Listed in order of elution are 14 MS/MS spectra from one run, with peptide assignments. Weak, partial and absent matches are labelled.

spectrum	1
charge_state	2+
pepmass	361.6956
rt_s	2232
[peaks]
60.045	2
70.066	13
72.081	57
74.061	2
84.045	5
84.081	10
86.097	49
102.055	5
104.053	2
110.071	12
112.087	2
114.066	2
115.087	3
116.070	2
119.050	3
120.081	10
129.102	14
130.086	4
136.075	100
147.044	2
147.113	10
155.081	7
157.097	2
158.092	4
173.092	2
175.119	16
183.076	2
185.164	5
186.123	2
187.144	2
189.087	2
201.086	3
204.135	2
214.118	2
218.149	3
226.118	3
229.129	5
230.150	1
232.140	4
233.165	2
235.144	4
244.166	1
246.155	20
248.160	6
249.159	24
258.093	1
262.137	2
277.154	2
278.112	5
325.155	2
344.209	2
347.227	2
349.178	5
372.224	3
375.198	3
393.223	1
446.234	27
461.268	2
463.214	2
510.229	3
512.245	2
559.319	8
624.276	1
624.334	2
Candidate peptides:
1. YLNGGAK [45%]
Assignments: 84.081 immonium K-NH3, 86.097 immonium L/I, 129.102 y1-H2O, 130.086 y1-NH3, 136.075 immonium Y, 147.113 y1, 218.149 y2, 249.159 a2, 277.154 b2, 446.234 y5, 559.319 y6

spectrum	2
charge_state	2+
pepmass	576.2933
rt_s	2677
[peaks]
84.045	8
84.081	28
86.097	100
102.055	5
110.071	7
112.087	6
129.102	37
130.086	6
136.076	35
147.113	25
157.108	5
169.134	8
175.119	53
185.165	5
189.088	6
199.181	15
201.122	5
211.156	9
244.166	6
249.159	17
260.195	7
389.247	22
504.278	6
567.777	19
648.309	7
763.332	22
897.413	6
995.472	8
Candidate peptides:
1. RVYGGDDTLR [80%]
Assignments: 86.097 immonium L/I, 112.087 immonium R-NH3, 136.076 immonium Y, 157.108 y1-H2O, 175.119 y1, 389.247 y3, 504.278 y4, 567.777 parent-NH3²⁺, 648.309 b6, 763.332 b7, 995.472 y9

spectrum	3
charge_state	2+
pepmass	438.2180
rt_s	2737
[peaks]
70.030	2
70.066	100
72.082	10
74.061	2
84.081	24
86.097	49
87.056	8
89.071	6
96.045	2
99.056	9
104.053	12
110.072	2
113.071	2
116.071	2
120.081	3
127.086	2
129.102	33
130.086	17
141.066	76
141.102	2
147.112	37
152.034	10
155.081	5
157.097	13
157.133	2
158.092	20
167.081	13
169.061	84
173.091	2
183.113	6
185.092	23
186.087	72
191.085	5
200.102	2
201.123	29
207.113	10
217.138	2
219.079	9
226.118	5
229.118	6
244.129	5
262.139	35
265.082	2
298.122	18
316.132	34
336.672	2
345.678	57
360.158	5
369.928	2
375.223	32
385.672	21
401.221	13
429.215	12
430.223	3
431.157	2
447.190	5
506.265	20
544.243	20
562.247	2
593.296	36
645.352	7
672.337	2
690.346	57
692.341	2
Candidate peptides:
1. ANPSMLDK [98%]
Assignments: 70.066 immonium P, 84.081 immonium K-NH3, 86.097 immonium L/I, 87.056 immonium N, 104.053 immonium M, 129.102 y1-H2O, 130.086 y1-NH3, 147.112 y1, 157.097 internal PS-CO, 158.092 a2, 167.081 internal PS-H2O, 169.061 b2-NH3, 185.092 internal PS, 186.087 b2, 191.085 internal SM-CO, 201.123 internal LD-CO, 219.079 internal SM, 229.118 internal LD, 244.129 y2-H2O, 262.139 y2, 298.122 internal PSM-H2O, 316.132 internal PSM, 336.672 y6-H2O²⁺, 345.678 y6²⁺, 360.158 internal MLD, 375.223 y3, 429.215 parent-H2O²⁺, 447.190 internal SMLD, 506.265 y4, 544.243 internal PSMLD, 593.296 y5, 672.337 y6-H2O, 690.346 y6

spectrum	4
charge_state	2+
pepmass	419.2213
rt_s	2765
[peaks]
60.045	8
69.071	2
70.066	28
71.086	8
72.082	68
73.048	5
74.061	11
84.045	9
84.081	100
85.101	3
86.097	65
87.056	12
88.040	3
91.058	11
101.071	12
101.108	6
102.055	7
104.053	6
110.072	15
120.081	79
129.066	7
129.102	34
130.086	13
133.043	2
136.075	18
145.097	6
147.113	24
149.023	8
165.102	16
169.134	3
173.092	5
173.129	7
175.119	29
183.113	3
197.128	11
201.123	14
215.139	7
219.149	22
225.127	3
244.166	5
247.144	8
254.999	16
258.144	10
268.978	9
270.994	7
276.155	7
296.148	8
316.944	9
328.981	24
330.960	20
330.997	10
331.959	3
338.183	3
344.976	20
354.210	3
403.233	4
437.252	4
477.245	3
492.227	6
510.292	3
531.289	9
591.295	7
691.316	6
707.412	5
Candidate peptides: unknown

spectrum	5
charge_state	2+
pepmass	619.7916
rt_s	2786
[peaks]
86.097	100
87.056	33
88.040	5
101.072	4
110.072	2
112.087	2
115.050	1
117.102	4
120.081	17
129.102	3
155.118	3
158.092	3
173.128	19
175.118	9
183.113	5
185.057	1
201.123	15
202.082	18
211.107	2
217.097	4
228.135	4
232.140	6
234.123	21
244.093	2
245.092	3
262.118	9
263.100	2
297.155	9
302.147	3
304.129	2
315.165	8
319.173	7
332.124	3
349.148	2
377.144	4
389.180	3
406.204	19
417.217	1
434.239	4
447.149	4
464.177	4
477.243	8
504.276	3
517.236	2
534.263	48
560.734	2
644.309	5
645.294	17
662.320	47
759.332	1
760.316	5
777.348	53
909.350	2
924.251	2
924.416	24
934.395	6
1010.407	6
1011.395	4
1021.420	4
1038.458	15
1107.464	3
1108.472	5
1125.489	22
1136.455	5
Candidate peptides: unidentified

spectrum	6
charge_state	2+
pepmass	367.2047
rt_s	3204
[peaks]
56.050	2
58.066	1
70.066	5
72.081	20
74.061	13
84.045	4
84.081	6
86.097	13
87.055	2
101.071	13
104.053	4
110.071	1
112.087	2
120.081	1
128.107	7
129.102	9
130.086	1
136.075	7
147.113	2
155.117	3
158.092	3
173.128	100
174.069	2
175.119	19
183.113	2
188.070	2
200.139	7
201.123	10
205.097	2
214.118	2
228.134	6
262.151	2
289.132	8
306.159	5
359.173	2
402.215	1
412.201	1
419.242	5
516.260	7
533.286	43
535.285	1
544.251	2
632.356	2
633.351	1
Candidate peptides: not identified

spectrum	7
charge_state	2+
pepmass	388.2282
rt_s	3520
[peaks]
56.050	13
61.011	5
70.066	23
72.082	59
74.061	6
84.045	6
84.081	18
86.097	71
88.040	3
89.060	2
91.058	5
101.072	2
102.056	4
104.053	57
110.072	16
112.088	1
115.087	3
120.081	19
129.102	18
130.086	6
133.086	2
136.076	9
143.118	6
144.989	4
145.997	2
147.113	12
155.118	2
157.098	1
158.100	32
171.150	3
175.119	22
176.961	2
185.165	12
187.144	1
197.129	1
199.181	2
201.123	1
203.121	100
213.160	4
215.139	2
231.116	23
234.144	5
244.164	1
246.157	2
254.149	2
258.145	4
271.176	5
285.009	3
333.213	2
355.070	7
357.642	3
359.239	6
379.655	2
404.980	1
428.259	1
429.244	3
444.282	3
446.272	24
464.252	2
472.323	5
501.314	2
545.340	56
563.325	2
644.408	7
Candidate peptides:
1. MVVASIR [55%]
Assignments: 72.082 immonium V, 86.097 immonium L/I, 104.053 immonium M, 112.088 immonium R-NH3, 175.119 y1, 201.123 internal SI, 203.121 a2, 231.116 b2, 258.145 internal VAS, 271.176 y2-NH3, 428.259 y4-H2O, 429.244 y4-NH3, 446.272 y4, 545.340 y5, 644.408 y6

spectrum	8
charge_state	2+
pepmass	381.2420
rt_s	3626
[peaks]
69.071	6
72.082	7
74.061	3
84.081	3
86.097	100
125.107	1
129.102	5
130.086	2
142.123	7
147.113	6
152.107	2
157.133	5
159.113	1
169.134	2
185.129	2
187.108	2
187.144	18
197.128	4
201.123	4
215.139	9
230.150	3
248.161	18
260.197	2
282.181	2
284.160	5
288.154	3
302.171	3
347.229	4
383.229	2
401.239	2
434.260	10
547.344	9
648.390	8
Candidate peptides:
1. ITLSVTK [95%]
Assignments: 72.082 immonium V, 74.061 immonium T, 84.081 immonium K-NH3, 86.097 immonium L/I, 129.102 y1-H2O, 130.086 y1-NH3, 147.113 y1, 159.113 internal SV-CO, 187.108 internal SV, 187.144 a2, 197.128 b2-H2O, 201.123 internal LS, 215.139 b2, 230.150 y2-H2O, 248.161 y2, 284.160 internal TLS-H2O, 288.154 internal SVT, 302.171 internal TLS, 347.229 y3, 401.239 internal TLSV, 434.260 y4, 547.344 y5, 648.390 y6

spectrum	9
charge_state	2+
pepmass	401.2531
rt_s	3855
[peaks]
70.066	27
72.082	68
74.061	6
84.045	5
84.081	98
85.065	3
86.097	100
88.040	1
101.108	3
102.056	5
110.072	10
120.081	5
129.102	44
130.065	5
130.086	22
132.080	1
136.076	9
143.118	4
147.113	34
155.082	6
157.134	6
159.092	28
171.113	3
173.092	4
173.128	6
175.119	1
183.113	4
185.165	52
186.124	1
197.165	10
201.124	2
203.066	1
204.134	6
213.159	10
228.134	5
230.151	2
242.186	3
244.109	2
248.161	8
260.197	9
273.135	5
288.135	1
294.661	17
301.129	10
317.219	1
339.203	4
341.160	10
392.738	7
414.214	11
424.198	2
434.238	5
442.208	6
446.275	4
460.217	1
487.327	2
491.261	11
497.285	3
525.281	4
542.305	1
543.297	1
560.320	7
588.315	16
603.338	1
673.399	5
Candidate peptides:
1. KLLWGGK [30%]
2. KINKNGK [30%]
The evidence is split between these peptides.
Assignments (best match): 84.081 immonium K-NH3, 86.097 immonium L/I, 101.108 a1, 129.102 y1-H2O, 130.086 y1-NH3, 147.113 y1, 159.092 immonium W, 186.124 y2-H2O, 204.134 y2, 242.186 b2, 301.129 internal WGG, 392.738 parent-NH3²⁺, 414.214 internal LWGG, 543.297 y5-NH3, 560.320 y5, 673.399 y6

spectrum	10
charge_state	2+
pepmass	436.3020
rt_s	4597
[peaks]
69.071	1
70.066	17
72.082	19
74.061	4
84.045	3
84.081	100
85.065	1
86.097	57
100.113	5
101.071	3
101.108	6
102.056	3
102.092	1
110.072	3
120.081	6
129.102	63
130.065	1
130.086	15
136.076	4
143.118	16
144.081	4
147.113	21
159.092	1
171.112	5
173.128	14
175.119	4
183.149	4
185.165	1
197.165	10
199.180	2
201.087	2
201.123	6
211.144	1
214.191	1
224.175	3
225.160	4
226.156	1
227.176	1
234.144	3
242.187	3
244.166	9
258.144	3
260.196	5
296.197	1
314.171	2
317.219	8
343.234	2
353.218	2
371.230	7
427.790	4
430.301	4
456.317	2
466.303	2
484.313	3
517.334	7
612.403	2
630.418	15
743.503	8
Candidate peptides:
1. KLLSLGIK [99%]
Assignments: 84.081 immonium K-NH3, 86.097 immonium L/I, 101.108 a1, 129.102 y1-H2O, 130.086 y1-NH3, 147.113 y1, 214.191 a2, 224.175 b2-H2O, 225.160 b2-NH3, 242.187 b2, 258.144 internal SLG, 260.196 y2, 317.219 y3, 371.230 internal LSLG, 427.790 parent-NH3²⁺, 430.301 y4, 517.334 y5, 612.403 b6, 630.418 y6, 743.503 y7

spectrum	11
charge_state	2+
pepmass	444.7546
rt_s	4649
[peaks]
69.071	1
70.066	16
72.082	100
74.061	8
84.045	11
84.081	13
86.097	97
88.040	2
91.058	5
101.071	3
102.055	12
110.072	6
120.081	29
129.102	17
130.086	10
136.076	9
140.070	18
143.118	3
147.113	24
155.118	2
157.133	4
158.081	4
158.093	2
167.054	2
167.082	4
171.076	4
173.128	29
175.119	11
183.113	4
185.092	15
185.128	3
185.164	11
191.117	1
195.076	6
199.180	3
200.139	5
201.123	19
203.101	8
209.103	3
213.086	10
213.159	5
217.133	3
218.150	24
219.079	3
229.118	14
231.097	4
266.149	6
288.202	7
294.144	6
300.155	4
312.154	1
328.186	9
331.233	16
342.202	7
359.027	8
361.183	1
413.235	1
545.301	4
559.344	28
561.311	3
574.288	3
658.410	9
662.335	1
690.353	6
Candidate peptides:
1. ETVLDLAK [80%]
Assignments: 72.082 immonium V, 74.061 immonium T, 84.045 immonium E-H2O, 84.081 immonium K-NH3, 86.097 immonium L/I, 88.040 immonium D, 102.055 a1, 129.102 y1-H2O, 130.086 y1-NH3, 147.113 y1, 157.133 internal LA-CO, 185.128 internal LA, 185.164 internal VL-CO, 200.139 y2-H2O, 201.123 y2-NH3, 203.101 a2, 213.086 b2-H2O, 213.159 internal VL, 218.150 y2, 229.118 internal LD, 231.097 b2, 300.155 internal DLA, 312.154 b3-H2O, 328.186 internal VLD, 331.233 y3, 342.202 internal LDL, 559.344 y5, 658.410 y6

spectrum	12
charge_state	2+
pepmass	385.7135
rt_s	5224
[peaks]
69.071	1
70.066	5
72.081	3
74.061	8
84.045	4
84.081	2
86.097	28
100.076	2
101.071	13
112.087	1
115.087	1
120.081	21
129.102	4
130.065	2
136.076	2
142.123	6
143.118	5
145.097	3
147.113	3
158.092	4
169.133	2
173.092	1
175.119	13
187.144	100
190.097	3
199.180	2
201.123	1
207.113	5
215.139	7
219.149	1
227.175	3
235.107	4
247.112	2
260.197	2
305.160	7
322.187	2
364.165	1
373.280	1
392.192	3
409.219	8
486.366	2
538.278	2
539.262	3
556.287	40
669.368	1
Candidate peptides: unidentified

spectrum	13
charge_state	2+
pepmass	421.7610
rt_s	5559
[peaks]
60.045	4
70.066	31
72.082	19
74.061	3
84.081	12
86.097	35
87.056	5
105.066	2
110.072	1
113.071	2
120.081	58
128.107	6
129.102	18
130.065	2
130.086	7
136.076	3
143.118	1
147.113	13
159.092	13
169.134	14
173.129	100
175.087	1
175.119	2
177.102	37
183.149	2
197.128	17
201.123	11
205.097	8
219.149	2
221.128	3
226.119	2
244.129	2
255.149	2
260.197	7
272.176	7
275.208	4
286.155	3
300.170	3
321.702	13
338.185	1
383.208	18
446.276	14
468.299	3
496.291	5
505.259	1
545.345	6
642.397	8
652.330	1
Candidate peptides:
1. SIPVWLK [90%]
Assignments: 60.045 a1, 70.066 immonium P, 72.082 immonium V, 84.081 immonium K-NH3, 86.097 immonium L/I, 129.102 y1-H2O, 130.086 y1-NH3, 147.113 y1, 159.092 immonium W, 169.134 internal PV-CO, 173.129 a2, 197.128 internal PV, 201.123 b2, 260.197 y2, 272.176 internal WL-CO, 286.155 internal VW, 300.170 internal WL, 321.702 y5²⁺, 383.208 internal PVW, 446.276 y3, 496.291 internal IPVW, 545.345 y4, 642.397 y5

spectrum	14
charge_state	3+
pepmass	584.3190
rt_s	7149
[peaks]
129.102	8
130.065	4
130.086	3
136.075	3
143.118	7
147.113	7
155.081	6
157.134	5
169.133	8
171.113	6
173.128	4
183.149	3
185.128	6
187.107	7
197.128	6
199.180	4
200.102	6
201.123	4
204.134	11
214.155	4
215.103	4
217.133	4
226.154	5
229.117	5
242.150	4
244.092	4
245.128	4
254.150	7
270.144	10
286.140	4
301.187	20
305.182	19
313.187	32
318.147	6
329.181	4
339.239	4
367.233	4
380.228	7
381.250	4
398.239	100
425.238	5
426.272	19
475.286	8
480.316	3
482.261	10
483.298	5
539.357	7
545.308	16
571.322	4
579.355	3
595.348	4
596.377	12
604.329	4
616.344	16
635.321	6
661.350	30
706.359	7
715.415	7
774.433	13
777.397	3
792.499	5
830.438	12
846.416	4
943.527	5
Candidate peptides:
1. VAM[Oxidation]LGFAASLLGEGITGK [99%]
Assignments: 129.102 y1-H2O, 130.086 y1-NH3, 143.118 a2, 147.113 y1, 171.113 b2, 187.107 y2-NH3, 201.123 y4-NH3²⁺, 204.134 y2, 244.092 internal GEG, 254.150 b3-CH4SO, 305.182 y3, 318.147 b3, 329.181 internal GITG, 367.233 b4-CH4SO, 475.286 y5, 571.322 b6-CH4SO, 604.329 y6, 635.321 b6, 661.350 y7, 706.359 b7, 774.433 y8, 777.397 b8, 846.416 b9-H2O

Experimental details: Origin (species): Glycine max. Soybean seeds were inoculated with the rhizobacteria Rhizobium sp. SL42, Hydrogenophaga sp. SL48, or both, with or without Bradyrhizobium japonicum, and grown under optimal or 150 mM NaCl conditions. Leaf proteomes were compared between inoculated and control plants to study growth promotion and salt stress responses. Recorded for this sample: material: leaf; setting: growth chamber, vermiculite; time: 28 days after planting. Protease for the digest: trypsin. MS instrument: Q Exactive HF.